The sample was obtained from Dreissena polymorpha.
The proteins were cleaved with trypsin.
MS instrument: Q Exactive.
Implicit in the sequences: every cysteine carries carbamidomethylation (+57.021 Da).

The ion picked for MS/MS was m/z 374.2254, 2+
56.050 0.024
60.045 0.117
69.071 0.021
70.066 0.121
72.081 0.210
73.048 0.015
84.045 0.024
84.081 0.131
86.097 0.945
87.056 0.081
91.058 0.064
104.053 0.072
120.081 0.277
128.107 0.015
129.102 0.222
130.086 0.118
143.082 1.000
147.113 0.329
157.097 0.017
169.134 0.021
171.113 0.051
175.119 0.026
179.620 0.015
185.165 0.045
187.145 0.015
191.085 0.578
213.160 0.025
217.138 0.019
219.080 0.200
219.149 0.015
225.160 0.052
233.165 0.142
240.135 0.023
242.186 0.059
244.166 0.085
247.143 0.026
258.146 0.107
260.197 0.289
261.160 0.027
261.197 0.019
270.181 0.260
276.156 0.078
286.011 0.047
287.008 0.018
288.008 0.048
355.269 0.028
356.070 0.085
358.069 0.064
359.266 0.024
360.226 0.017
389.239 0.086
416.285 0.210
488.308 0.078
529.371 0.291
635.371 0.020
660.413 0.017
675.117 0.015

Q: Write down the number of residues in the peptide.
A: 7 residues.

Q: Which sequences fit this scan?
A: SMLGVLK
Confidence: 99%

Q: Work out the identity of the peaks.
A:
a1	60.045
immonium V	72.081
immonium K-NH3	84.081
immonium L/I	86.097
immonium M	104.053
y1-H2O	129.102
y1-NH3	130.086
y1	147.113
int. GV	157.097
int. LG	171.113
int. VL-CO	185.165
a2	191.085
int. VL	213.160
b2	219.080
y2-H2O	242.186
y2	260.197
int. LGV	270.181
y3	359.266
y4	416.285
y5	529.371
y6	660.413